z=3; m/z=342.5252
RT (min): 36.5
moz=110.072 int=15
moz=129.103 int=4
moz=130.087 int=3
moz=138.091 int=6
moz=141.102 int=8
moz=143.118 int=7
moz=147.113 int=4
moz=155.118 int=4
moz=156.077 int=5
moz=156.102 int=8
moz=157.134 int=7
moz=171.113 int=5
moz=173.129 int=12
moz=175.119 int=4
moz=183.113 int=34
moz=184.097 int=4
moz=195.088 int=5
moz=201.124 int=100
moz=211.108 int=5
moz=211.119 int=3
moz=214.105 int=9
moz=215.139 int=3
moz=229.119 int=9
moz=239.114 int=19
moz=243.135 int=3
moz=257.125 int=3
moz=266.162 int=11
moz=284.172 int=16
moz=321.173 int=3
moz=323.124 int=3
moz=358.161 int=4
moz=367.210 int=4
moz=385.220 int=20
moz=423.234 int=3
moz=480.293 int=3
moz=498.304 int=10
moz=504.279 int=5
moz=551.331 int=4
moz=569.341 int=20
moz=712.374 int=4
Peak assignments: immonium H at 110.072; y1-H2O at 129.103; y1-NH3 at 130.087; int(VA-CO) at 143.118; y1 at 147.113; int(VA) at 171.113; a2 at 201.124; b2-H2O at 211.108; int(TH-CO) at 211.119; int(LT) at 215.139; b2 at 229.119; int(TH) at 239.114; int(LE) at 243.135; y2-H2O at 266.162; y2 at 284.172; b3 at 358.161; y3-H2O at 367.210; y3 at 385.220; int(ALTH) at 423.234; y4-H2O at 480.293; y4 at 498.304; y5-H2O at 551.331; y5 at 569.341
Possible peptides:
1. DLEVALTHK | very strong, 99%
Formula: C45H76N12O15; Error: -1.5 ppm; Share of listed intensity explained: 69%; Cleavages seen: 7 of 8; Protein's organism: Homo sapiens; Order taken from the database: D1-L2

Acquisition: Antibody cross-linked to CNBr-activated Sepharose 4B, pull-down from membrane or nuclear extracts; target band excised from Coomassie-stained SDS-PAGE, in-gel digested; LC-MS/MS on Q Exactive or LTQ Orbitrap Velos. Sample details: material: SDS-PAGE gel band of immunoprecipitate; treatment: immunoprecipitation with monoclonal antibody; extract: antibody pull-down, in-gel digest. Digestion enzyme: trypsin. Frag. method: HCD.